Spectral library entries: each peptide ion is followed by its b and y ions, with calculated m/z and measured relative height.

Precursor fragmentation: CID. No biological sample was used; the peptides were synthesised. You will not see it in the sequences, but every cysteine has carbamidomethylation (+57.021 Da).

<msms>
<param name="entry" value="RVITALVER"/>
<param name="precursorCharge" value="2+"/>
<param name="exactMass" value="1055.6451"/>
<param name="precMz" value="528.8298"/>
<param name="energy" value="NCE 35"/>
<mz>175.119 256.177 304.162 327.719 369.261 403.230 441.774 470.309 516.314 541.346 587.351 654.430 688.399 753.498 801.483 882.541 900.551</mz>
<intensity>50 2 3 1 4 4 2 4 7 13 9 39 18 38 31 100 38</intensity>
<label>"y1" "b2" "y2" "b6²⁺" "b3" "y3" "b8²⁺" "b4" "y4" "b5" "y5" "b6" "y6" "b7" "y7" "b8" "y8"</label>
</msms>

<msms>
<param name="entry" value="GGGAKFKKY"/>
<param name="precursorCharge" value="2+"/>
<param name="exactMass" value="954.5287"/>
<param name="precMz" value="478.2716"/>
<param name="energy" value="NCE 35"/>
<mz>182.081 243.109 293.173 310.176 357.221 371.204 387.735 421.250 438.271 449.761 518.272 585.340 646.367 713.434 774.462 784.472 841.493</mz>
<intensity>3 3 3 17 3 7 100 8 4 5 14 8 27 2 7 1 2</intensity>
<label>"y1" "b4" "y4²⁺" "y2" "y5²⁺" "b5" "b8²⁺" "y7²⁺" "y3" "y8²⁺" "b6" "y4" "b7" "y5" "b8" "y6" "y7"</label>
</msms>

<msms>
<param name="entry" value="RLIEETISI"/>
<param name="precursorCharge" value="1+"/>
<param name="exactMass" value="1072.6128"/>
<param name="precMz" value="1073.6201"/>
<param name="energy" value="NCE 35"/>
<mz>383.277 433.266 512.319 641.362 742.409 804.435 855.493 917.519 942.525</mz>
<intensity>10 1 100 97 26 1 41 2 64</intensity>
<label>"b3" "y4" "b4" "b5" "b6" "y7" "b7" "y8" "b8"</label>
</msms>